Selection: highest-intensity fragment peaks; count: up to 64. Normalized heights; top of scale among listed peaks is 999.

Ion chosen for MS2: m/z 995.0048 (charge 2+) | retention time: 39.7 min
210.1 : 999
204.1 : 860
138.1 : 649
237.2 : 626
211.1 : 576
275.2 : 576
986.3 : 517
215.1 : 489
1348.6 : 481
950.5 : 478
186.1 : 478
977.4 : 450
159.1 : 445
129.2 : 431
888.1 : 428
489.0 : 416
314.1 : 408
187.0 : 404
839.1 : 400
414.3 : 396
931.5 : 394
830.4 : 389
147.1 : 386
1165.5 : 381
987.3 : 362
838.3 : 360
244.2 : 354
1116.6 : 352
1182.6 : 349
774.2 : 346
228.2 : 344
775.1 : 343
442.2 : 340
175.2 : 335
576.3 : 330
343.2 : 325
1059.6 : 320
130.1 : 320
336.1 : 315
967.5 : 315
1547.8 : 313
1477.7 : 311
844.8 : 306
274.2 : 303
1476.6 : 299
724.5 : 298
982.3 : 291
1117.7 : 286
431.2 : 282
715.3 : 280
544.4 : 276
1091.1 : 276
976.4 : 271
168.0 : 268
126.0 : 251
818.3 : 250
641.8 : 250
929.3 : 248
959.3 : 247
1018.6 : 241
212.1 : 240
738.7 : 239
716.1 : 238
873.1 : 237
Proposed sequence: VDVQAGACEGKLELSVDGAK (prob. 99%)
Calculated monoisotopic mass: 1987.9885 Da | Precursor error: +3.3 ppm | Backbone bonds with an ion: 12 of 19 | Neutral mass: 1987.995 Da
Fragment assignments: {"y1": 147.1, "b2": 215.1, "y3": 275.2, "b3": 314.1, "a4": 414.3, "b4": 442.2, "y6": 576.3, "y15²⁺": 738.7, "y8": 818.3, "y18²⁺": 888.1, "y9": 931.5, "parent-H2O²⁺": 986.3, "y10": 1059.6, "y11": 1116.6, "y11 M+1": 1117.7, "y13": 1348.6, "y15": 1476.6, "y15 M+1": 1477.7, "y16": 1547.8}

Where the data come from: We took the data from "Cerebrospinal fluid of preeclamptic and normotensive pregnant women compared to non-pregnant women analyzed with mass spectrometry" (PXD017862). The sample was sourced from Homo sapiens. Conditions of this sample: material: cerebrospinal fluid. Protein cleavage by trypsin. How were the spectra acquired? On Orbitrap Fusion Lumos, using HCD. Fragment masses are of low resolution, good to about 0.5 m/z.